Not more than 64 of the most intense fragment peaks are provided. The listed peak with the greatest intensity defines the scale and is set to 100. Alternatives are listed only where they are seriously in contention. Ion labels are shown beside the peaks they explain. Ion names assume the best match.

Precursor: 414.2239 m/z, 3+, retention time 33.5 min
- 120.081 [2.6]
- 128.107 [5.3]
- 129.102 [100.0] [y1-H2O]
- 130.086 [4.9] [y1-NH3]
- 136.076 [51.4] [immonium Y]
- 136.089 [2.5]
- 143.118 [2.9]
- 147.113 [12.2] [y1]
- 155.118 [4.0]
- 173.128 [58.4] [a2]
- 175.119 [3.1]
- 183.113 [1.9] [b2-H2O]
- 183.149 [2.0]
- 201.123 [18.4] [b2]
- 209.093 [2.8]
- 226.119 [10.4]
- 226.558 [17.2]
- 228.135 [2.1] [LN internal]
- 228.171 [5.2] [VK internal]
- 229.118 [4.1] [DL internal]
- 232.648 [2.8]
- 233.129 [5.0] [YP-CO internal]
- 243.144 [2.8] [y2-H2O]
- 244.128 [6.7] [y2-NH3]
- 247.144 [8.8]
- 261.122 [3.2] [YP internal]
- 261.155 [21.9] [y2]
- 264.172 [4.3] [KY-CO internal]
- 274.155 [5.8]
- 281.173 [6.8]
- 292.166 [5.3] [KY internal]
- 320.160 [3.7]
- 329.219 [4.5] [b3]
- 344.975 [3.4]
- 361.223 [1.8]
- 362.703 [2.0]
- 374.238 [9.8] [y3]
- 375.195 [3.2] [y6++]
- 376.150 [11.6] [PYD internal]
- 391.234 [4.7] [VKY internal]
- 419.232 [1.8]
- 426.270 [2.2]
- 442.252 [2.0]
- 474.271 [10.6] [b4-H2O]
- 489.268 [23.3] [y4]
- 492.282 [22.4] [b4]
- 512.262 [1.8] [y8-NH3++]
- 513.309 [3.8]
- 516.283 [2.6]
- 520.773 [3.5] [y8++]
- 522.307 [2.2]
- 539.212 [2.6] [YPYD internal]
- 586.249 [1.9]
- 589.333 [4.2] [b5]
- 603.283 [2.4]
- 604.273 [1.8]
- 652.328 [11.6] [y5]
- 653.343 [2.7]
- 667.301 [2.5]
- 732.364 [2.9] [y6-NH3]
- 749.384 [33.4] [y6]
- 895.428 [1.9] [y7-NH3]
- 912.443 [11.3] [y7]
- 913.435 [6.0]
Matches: {"TVKYPYDLNK": "99%"}
PTMs: none
Chemical formula: C58H89N13O17
Calculated monoisotopic mass: 1239.6499 Da
Matched intensity: 80%
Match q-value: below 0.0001
From protein: ABC-type dipeptide transport system, periplasmic component (Ferpe_1837, H9UEE5)
Protein positions: 367-376
Peptide ends: one end was not made by the enzyme
Residues whose order the peaks leave open: T1-V2

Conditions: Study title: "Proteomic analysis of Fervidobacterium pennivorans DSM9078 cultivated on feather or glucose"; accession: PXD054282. Source organism: Fervidobacterium pennivorans DSM 9078. Conditions of this sample: strain: DSM 9078; genome: CP003260. Enzymatic digestion was performed using trypsin. MS used: Orbitrap Exploris 480.